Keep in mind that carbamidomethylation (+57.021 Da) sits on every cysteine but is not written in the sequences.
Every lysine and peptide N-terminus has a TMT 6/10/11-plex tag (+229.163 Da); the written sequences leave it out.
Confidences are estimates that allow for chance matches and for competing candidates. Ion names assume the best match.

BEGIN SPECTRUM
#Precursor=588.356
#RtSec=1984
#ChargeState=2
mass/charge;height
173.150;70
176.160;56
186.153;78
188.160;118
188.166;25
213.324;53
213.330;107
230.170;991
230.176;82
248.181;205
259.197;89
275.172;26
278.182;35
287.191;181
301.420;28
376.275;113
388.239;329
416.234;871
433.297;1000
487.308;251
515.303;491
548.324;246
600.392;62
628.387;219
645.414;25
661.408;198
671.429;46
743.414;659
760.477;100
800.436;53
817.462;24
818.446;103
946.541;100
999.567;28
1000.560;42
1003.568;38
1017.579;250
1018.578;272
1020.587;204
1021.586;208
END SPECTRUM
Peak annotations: y2 (433.297), tag ion (230.170), b2 (416.234), b5 (743.414), b3 (515.303), a2 (388.239), a3 (487.308), y3 (548.324), b4 (628.387), y4 (661.408), b1 (287.191), y1 (376.275), y5 (760.477), a1 (259.197), a4 (600.392), b6 (800.436)
Best hit: GEVLDGK (prob. 99%)
Monoisotopic mass: 1174.6963 Da
Explained intensity: 72%
Bond coverage: 6 of 6
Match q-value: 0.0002

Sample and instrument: This one is from Mus musculus. The sample: run type: fraction series; material: hippocampus; time: 12 months of age; extract: RIPA-insoluble fraction (8 M urea, 2% SDS); tmt mix: wild type and N40K transgenic; fraction: 35. Enzyme: trypsin. The instrument in this experiment was Q Exactive HF; ions were fragmented by HCD.